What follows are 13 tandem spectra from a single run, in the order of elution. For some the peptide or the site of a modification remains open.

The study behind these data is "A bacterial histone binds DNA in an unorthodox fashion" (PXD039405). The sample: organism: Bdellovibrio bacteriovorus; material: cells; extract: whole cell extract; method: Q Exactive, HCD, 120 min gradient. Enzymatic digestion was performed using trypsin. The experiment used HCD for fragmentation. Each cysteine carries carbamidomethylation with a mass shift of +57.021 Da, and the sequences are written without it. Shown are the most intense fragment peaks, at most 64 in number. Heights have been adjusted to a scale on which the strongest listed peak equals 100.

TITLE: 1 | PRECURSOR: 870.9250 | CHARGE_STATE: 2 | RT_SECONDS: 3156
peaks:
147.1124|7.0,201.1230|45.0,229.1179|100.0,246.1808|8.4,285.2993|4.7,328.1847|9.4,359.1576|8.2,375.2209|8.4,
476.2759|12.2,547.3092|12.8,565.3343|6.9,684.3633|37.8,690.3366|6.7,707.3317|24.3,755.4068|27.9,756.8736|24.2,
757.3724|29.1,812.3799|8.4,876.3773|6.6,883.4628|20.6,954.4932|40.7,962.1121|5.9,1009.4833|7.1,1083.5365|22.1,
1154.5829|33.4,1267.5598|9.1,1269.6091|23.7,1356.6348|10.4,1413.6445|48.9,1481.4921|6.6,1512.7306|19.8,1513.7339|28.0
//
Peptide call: VEVGSDAEAQAHATEVK - 99%
Theoretical neutral mass: 1739.8326 Da; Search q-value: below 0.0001
Interpreted peaks: 229.1179 [b2], 1413.6445 [y14], 201.1230 [a2], 954.4932 [y9], 684.3633 [y6], 1154.5829 [y11], 757.3724 [y15^2 13C], 1513.7339 [y15 13C], 755.4068 [y7], 707.3317 [y14^2], 756.8736 [y15^2], 1269.6091 [y12], 1083.5365 [y10], 883.4628 [y8], 1512.7306 [y15], 547.3092 [y5], 476.2759 [y4], 1356.6348 [y13], 328.1847 [b3], 812.3799 [y16-H2O^2], 375.2209 [y3], 246.1808 [y2], 359.1576 [internal VGSD], 147.1124 [y1]

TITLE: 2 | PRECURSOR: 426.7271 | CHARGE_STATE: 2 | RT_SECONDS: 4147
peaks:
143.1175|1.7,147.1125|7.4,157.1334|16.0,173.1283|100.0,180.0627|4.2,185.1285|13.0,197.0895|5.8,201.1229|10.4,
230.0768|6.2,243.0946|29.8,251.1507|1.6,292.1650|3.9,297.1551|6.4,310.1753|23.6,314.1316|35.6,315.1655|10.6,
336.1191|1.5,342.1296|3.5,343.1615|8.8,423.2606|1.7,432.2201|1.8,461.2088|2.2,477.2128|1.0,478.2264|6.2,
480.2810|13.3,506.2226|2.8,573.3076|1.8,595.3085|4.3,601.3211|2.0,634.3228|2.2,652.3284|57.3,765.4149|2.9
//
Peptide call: SLGDGLYK - 99%
Theoretical neutral mass: 851.4389 Da; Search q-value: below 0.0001
Interpreted peaks: 173.1283 [a2], 652.3284 [y6], 310.1753 [y2], 480.2810 [y4], 201.1229 [b2], 343.1615 [internal LGDG], 147.1125 [y1], 230.0768 [internal GDG], 595.3085 [y5], 292.1650 [y2-H2O], 765.4149 [y7], 634.3228 [y6-H2O], 423.2606 [y3]

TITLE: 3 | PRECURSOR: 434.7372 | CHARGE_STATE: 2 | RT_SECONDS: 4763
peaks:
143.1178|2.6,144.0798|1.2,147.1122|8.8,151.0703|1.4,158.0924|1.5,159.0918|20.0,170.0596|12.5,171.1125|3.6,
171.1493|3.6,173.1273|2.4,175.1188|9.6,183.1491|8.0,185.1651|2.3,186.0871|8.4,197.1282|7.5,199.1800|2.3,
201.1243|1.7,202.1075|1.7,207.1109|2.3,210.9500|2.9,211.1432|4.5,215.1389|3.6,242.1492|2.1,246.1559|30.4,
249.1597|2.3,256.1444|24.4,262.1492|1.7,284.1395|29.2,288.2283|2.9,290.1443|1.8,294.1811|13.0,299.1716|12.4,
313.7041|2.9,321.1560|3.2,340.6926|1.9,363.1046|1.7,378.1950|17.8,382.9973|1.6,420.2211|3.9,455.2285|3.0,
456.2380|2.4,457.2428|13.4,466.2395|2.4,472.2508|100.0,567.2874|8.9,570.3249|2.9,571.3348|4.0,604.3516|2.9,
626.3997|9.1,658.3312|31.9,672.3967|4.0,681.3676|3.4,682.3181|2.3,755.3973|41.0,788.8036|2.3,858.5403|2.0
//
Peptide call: IPWPEAR - 99%
Theoretical neutral mass: 867.4603 Da; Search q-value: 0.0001
Interpreted peaks: 472.2508 [y4], 658.3312 [y5], 246.1559 [y2], 284.1395 [internal PW], 256.1444 [internal PW-CO], 159.0918 [Imm-W], 378.1950 [y6^2], 175.1188 [y1], 183.1491 [a2], 211.1432 [b2], 321.1560 [y5-NH3^2], 455.2285 [y4-NH3], 158.0924 [y1-NH3]

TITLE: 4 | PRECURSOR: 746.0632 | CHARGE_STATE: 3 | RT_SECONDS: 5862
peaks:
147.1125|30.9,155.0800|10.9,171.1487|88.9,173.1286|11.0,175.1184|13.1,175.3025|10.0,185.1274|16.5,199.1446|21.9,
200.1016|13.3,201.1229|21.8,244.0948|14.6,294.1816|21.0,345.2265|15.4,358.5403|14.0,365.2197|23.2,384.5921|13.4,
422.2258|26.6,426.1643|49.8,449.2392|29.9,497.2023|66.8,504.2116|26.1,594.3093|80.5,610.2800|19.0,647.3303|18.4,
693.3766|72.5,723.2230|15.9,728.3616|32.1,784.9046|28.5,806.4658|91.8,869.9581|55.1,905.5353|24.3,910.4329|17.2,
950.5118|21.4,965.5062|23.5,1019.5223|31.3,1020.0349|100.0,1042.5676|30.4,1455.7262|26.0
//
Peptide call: VVGNQGIIYLNDRSENVAFK - 90%
Theoretical neutral mass: 2235.1648 Da; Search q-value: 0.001
Interpreted peaks: 171.1487 [a2], 869.9581 [y15^2], 728.3616 [y12^2], 1019.5223 [y18^2], 147.1125 [y1], 784.9046 [y13^2], 1455.7262 [y12], 365.2197 [y3], 199.1446 [b2], 950.5118 [y8], 294.1816 [y2]

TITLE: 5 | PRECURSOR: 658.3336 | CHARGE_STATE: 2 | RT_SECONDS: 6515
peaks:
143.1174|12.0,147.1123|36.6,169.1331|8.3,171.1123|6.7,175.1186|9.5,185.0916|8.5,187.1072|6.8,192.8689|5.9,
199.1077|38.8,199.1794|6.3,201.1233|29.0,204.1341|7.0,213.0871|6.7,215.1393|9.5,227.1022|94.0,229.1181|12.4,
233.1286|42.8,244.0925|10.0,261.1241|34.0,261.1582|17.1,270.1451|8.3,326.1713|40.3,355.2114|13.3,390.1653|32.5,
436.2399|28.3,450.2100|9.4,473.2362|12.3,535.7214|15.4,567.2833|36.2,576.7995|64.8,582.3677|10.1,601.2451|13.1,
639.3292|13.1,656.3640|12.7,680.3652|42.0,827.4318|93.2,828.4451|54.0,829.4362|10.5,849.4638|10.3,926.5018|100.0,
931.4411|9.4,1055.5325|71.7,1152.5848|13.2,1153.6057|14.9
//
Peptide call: YPEVFIMTSTK - 99%
Theoretical neutral mass: 1314.6530 Da; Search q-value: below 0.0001
Interpreted peaks: 926.5018 [y8], 227.1022 [internal PE], 827.4318 [y7], 1055.5325 [y9], 576.7995 [y10^2], 233.1286 [a2], 680.3652 [y6], 326.1713 [internal PEV], 199.1077 [internal PE-CO], 147.1123 [y1], 567.2833 [y5], 261.1241 [b2], 390.1653 [b3], 201.1233 [internal EV-CO], 436.2399 [y4], 261.1582 [internal FI], 1152.5848 [y10], 229.1181 [internal EV], 473.2362 [internal PEVF]

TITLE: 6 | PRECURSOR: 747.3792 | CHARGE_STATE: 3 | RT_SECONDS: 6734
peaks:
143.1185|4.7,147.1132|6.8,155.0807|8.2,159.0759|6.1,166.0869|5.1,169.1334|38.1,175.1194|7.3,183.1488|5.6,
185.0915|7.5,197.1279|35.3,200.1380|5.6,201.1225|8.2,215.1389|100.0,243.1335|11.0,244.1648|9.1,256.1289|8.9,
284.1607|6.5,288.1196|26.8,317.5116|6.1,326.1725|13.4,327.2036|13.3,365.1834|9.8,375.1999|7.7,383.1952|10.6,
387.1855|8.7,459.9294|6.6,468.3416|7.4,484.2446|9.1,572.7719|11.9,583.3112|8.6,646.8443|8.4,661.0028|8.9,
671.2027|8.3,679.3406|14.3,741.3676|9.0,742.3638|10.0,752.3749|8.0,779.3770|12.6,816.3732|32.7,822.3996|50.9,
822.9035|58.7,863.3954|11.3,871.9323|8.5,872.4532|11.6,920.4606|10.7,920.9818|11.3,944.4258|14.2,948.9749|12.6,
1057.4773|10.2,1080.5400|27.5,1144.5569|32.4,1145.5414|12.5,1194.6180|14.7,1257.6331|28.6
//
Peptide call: EITGPVSAEVISLQHEEM[Oxidation]VR - 99%
Theoretical neutral mass: 2239.1154 Da; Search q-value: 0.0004
Interpreted peaks: 215.1389 [a2], 822.9035 [y14^2 13C], 822.3996 [y14^2], 169.1334 [internal PV-CO], 197.1279 [internal PV], 816.3732 [y6], 1144.5569 [y9], 1257.6331 [y10], 1080.5400 [y9-CH4SO], 288.1196 [internal SAE], 944.4258 [y7], 326.1725 [b3-H2O], 948.9749 [y17^2], 572.7719 [y9^2], 243.1335 [b2], 920.4606 [y16^2], 383.1952 [b4-H2O], 741.3676 [parent-H2O^3], 256.1289 [internal TGP], 387.1855 [internal VSAE], 583.3112 [internal PVSAEV], 871.9323 [y15^2], 155.0807 [internal GP], 201.1225 [internal IS], 175.1194 [y1], 284.1607 [internal PVS], 159.0759 [internal TG]

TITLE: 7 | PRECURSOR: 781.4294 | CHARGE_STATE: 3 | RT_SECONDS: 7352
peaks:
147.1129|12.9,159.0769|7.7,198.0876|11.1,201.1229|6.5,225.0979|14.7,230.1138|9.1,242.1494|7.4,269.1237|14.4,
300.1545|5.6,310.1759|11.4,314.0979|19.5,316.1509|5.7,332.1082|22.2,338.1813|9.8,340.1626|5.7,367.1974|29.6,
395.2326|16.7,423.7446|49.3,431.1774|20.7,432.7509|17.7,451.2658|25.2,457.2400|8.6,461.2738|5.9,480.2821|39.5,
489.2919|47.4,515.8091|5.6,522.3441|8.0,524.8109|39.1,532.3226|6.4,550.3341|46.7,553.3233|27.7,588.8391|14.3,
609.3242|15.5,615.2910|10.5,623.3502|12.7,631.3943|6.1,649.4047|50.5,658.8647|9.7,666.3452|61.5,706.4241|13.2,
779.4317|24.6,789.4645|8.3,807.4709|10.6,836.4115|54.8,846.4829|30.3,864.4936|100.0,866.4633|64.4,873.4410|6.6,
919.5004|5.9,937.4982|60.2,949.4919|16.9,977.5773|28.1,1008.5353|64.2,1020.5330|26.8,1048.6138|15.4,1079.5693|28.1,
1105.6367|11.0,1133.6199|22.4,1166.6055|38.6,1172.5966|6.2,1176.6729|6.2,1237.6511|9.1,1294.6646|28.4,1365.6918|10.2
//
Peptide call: HSIIVVGTGLAGASAAASLGELGYK - 99%
Theoretical neutral mass: 2341.2642 Da; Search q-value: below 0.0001
Interpreted peaks: 864.4936 [b9], 866.4633 [y8], 1008.5353 [y10], 666.3452 [y6], 937.4982 [y9], 649.4047 [b6], 423.7446 [b9-H2O^2], 489.2919 [b10^2], 550.3341 [b5], 480.2821 [y4], 524.8109 [b11^2], 1166.6055 [y12], 846.4829 [b9-H2O], 367.1974 [y3], 1294.6646 [y14], 1079.5693 [y11], 977.5773 [b10], 553.3233 [b12^2], 451.2658 [b4], 779.4317 [y7], 432.7509 [b9^2], 395.2326 [b8-H2O^2], 609.3242 [y5], 1048.6138 [b11], 225.0979 [b2], 588.8391 [b13^2], 706.4241 [b7], 147.1129 [y1], 623.3502 [b14-H2O^2], 310.1759 [y2], 1105.6367 [b12], 807.4709 [b8], 1365.6918 [y15], 338.1813 [b3], 658.8647 [b15-H2O^2], 230.1138 [internal ASA], 1237.6511 [y13], 789.4645 [b8-H2O], 159.0769 [internal GT], 242.1494 [internal GLA], 201.1229 [internal SI], 532.3226 [b5-H2O], 1176.6729 [b13], 631.3943 [b6-H2O], 300.1545 [internal LGE], 515.8091 [b11-H2O^2]

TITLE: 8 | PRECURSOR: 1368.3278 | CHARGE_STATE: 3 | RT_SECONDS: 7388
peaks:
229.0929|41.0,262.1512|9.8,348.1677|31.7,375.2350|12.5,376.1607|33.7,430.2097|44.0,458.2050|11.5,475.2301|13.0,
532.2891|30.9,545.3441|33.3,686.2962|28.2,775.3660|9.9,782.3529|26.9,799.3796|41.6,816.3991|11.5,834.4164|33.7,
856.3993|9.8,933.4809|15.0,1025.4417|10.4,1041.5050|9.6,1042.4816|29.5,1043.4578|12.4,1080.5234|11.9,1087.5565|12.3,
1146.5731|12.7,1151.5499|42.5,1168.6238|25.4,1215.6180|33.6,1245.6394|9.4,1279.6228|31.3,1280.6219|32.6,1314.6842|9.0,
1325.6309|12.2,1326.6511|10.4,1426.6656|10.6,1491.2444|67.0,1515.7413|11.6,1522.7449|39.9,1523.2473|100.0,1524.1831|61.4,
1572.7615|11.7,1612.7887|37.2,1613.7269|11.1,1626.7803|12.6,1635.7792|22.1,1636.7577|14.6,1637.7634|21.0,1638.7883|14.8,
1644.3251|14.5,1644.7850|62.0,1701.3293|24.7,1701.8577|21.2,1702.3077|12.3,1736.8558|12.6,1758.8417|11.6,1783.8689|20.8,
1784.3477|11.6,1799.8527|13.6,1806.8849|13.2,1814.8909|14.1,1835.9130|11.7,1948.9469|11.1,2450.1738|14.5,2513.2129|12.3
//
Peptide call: GGNFVNNLGGEPPTVHPITSTDVYGSNVQAM[Oxidation]VCEGLLSR - 90%
Theoretical neutral mass: 4101.9524 Da; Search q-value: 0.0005
Interpreted peaks: 1523.2473 [y28^2 13C], 1151.5499 [y10], 799.3796 [b8-NH3], 229.0929 [b3], 1522.7449 [y28^2], 376.1607 [b4], 834.4164 [y7], 1215.6180 [y11-CH4SO], 545.3441 [y5], 1280.6219 [y11 13C], 348.1677 [a4], 1279.6228 [y11], 532.2891 [internal PPTVH], 686.2962 [b7-NH3], 1635.7792 [y31-NH3^2], 1637.7634 [y15 13C], 1783.8689 [b18-NH3], 933.4809 [y8], 1636.7577 [y15], 2450.1738 [b24-NH3], 1814.8909 [y34^2], 1799.8527 [y16], 475.2301 [b5], 1626.7803 [b32-NH3^2], 375.2350 [y3], 1087.5565 [y10-CH4SO], 2513.2129 [y23], 1325.6309 [y24^2], 1080.5234 [y9], 1572.7615 [b16-H2O], 458.2050 [b5-NH3], 816.3991 [b8], 856.3993 [b9-NH3], 262.1512 [y2], 1314.6842 [y12-CH4SO]

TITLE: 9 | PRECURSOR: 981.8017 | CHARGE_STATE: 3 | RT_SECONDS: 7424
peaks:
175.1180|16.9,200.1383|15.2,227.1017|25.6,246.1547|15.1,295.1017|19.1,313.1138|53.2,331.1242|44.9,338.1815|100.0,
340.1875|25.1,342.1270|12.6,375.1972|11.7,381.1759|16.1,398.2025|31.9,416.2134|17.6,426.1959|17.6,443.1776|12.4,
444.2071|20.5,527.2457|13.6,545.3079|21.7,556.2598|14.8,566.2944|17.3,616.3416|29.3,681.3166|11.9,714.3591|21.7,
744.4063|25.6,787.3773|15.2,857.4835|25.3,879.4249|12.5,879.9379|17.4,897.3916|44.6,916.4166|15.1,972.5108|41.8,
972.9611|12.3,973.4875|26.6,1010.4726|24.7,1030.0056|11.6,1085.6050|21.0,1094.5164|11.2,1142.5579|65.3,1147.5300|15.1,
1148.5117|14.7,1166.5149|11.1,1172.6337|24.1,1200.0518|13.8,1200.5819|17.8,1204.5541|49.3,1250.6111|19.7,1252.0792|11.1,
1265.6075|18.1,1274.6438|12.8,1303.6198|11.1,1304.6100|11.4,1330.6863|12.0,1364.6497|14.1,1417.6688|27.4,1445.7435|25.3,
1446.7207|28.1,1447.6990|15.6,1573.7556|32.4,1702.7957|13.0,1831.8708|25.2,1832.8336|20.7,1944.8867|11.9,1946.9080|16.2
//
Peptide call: ESNITDPEIIEEGVNVGHISEDIDYR - 99%
Theoretical neutral mass: 2942.3781 Da; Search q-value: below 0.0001
Interpreted peaks: 338.1815 [y2], 1142.5579 [y20^2], 313.1138 [b3-H2O], 1204.5541 [y10], 331.1242 [b3], 897.3916 [y7], 1573.7556 [y14], 1417.6688 [y12], 227.1017 [internal PE], 340.1875 [internal PEI], 1010.4726 [y8], 444.2071 [b4], 426.1959 [b4-H2O], 416.2134 [a4], 566.2944 [y4], 175.1180 [y1], 787.3773 [y14^2], 916.4166 [y16^2], 1147.5300 [y9], 1200.0518 [y21^2], 527.2457 [b5-H2O], 1702.7957 [y15], 342.1270 [internal DPE], 443.1776 [internal TDPE], 972.9611 [y17^2], 681.3166 [y5], 1094.5164 [b10-H2O], 1303.6198 [y11]

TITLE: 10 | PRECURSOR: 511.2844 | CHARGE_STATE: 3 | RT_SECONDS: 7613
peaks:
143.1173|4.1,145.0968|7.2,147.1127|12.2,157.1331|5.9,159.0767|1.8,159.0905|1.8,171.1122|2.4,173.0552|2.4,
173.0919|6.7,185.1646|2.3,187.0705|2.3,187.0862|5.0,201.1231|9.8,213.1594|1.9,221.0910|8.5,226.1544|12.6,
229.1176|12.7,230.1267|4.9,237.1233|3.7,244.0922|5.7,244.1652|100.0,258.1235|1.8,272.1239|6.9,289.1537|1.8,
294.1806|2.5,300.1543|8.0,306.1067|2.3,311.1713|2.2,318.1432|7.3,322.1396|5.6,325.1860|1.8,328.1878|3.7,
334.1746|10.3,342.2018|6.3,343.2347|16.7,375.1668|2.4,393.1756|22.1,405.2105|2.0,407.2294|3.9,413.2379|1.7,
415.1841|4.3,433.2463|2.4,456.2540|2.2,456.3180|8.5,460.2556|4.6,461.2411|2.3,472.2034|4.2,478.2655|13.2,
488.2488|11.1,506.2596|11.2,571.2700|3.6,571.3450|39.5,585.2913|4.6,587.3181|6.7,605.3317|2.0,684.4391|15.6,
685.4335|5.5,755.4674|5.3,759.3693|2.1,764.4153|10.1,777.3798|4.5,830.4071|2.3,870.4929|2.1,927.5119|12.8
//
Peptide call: ATYGIVGDALDIVPK - 99%
Theoretical neutral mass: 1530.8294 Da; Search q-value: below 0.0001
Interpreted peaks: 244.1652 [y2], 571.3450 [y5], 393.1756 [b4], 343.2347 [y3], 478.2655 [a5], 927.5119 [y9], 229.1176 [internal LD], 226.1544 [y2-H2O], 147.1127 [y1], 506.2596 [b5], 488.2488 [b5-H2O], 334.1746 [internal YGI], 201.1231 [internal LD-CO], 456.3180 [y4], 221.0910 [internal YG], 300.1543 [internal DAL], 318.1432 [b3-H2O], 145.0968 [a2], 272.1239 [internal VGD], 587.3181 [b6-H2O], 173.0919 [b2], 342.2018 [internal LDI], 244.0922 [internal GDA], 322.1396 [internal TYG], 755.4674 [y7], 777.3798 [b8], 415.1841 [internal DALD], 143.1173 [internal GI-CO], 328.1878 [internal DIV], 433.2463 [internal YGIV], 171.1122 [internal GI], 173.0552 [internal GD], 375.1668 [b4-H2O], 830.4071 [b9-H2O], 185.1646 [internal IV-CO], 187.0705 [internal DA], 870.4929 [y8], 759.3693 [b8-H2O], 605.3317 [b6], 213.1594 [internal IV], 159.0767 [internal DA-CO], 413.2379 [internal ALDI]

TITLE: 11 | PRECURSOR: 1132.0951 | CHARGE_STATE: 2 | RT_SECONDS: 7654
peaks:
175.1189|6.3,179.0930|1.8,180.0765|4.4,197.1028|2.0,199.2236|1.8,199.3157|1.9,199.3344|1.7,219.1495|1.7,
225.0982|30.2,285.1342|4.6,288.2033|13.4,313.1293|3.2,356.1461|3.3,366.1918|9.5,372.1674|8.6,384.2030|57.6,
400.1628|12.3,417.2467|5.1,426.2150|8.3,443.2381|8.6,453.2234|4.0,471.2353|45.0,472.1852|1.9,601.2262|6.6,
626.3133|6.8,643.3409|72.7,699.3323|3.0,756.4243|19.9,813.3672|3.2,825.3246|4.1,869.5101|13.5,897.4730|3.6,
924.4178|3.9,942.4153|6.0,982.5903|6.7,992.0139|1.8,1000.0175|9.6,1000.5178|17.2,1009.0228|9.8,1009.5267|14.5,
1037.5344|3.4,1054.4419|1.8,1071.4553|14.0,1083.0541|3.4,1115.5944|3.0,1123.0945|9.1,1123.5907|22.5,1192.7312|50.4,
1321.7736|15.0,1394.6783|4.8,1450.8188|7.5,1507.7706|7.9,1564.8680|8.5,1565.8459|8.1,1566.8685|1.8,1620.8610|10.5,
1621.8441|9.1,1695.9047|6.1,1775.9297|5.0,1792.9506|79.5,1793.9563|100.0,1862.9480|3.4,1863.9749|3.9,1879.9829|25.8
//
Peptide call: VFHSPMNEEPLLLIPEELR - 99%
Theoretical neutral mass: 2262.1718 Da; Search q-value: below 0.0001
Interpreted peaks: 1793.9563 [y15 13C], 1792.9506 [y15], 643.3409 [y5], 384.2030 [b3], 1192.7312 [y10], 471.2353 [b4], 225.0982 [internal HS], 1879.9829 [y16], 1123.5907 [parent-NH3^2], 756.4243 [y6], 1000.5178 [y17-NH3^2], 1321.7736 [y11], 1009.5267 [y17^2 13C], 1071.4553 [b9], 869.5101 [y7], 288.2033 [y2], 1620.8610 [b14], 1009.0228 [y17^2], 1000.0175 [y17-H2O^2], 366.1918 [b3-H2O], 1123.0945 [parent-H2O^2], 443.2381 [a4], 372.1674 [internal FHS], 1564.8680 [y13], 1507.7706 [b13], 1450.8188 [y12], 626.3133 [y5-NH3], 982.5903 [y8], 601.2262 [internal PMNEE], 175.1189 [y1], 1695.9047 [y14], 942.4153 [b8], 417.2467 [y3], 1775.9297 [y15-NH3], 1394.6783 [b12], 285.1342 [internal FH], 453.2234 [b4-H2O], 1862.9480 [y16-NH3], 356.1461 [internal EEP], 813.3672 [b7], 699.3323 [b6], 197.1028 [internal HS-CO], 472.1852 [internal PMNE], 219.1495 [a2]

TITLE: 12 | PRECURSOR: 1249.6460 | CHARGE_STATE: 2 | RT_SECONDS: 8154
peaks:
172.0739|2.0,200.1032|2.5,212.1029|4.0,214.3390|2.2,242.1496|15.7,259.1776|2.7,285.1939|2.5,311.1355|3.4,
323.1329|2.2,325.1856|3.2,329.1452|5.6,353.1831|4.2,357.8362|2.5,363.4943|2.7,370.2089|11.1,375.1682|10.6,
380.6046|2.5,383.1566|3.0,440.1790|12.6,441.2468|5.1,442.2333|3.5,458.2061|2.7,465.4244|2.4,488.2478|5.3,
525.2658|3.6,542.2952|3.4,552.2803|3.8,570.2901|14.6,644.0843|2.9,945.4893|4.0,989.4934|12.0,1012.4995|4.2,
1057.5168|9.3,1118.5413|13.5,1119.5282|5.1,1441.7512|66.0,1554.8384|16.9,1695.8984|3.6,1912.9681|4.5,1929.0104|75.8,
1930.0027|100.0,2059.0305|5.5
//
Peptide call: AGLQAEPNYLPLLELRDQLESE - 90%
Theoretical neutral mass: 2497.2700 Da; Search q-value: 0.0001
Interpreted peaks: 1930.0027 [y16 13C], 1929.0104 [y16], 1441.7512 [y12], 1554.8384 [y13], 242.1496 [b3], 570.2901 [b6], 1118.5413 [y9], 989.4934 [y8], 370.2089 [b4], 375.1682 [internal PNY], 1057.5168 [b10], 329.1452 [internal QAE], 488.2478 [internal PNYL], 441.2468 [b5], 353.1831 [b4-NH3], 212.1029 [internal PN], 552.2803 [b6-H2O], 442.2333 [internal LQAE], 311.1355 [internal QAE-H2O], 542.2952 [a6], 200.1032 [internal QA]

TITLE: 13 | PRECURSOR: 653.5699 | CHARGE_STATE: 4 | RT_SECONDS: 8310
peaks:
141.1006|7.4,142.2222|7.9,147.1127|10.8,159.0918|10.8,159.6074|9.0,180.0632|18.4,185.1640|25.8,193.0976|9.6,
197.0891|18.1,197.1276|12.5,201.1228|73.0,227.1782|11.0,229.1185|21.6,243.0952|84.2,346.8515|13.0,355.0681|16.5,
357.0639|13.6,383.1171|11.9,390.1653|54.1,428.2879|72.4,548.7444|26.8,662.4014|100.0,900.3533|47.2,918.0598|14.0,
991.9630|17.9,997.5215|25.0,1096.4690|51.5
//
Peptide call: DLFDFTYEDIEIIGYDPHPAIK - 60%; alternatively something unlisted - 40%
Interpreted peaks: 662.4014 [y6], 201.1228 [a2], 428.2879 [y4], 997.5215 [y9], 229.1185 [b2], 147.1127 [y1]